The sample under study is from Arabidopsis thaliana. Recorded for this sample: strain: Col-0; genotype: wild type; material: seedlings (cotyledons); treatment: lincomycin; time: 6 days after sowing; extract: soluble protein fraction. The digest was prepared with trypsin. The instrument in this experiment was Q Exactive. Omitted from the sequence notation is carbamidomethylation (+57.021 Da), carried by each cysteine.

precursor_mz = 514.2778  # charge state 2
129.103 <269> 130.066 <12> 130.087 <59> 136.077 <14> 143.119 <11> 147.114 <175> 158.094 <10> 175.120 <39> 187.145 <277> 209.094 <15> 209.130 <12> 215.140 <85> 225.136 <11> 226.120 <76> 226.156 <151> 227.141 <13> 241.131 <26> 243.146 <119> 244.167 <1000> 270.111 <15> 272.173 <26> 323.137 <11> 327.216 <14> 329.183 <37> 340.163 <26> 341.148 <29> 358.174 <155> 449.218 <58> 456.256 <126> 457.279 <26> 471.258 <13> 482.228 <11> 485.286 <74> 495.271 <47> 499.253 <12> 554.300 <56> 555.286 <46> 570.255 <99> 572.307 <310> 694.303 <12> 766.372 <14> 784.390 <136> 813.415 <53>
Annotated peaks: 147.11 (y1 +K), 244.17 (y2 +P), 813.42 (y7), 215.14 (b2 +TL), 329.18 (b3 +N), 457.28 (b4 +K), 572.31 (b5 +D), 784.39 (b7 +PD), 129.10 (y1-H2O), 130.09 (y1-NH3), 226.16 (y2-H2O), 227.14 (y2-NH3), 554.30 (b5-H2O), 555.29 (b5-NH3), 766.37 (b7-H2O), 187.15 (a2), 243.15 (internal NK), 358.17 (internal NKD), 471.26 (internal LNKD)
Hits:
* TLNKDPDPK - very strong
Modified residues: none
Chemical formula: C44H74N12O16
Calculated monoisotopic mass: 1026.5346 Da
Precursor error: +6.3 ppm
Matched intensity: 79%
Neutral mass: 1026.541 Da
Order not fixed by the main ion series: T1-L2, P6-D7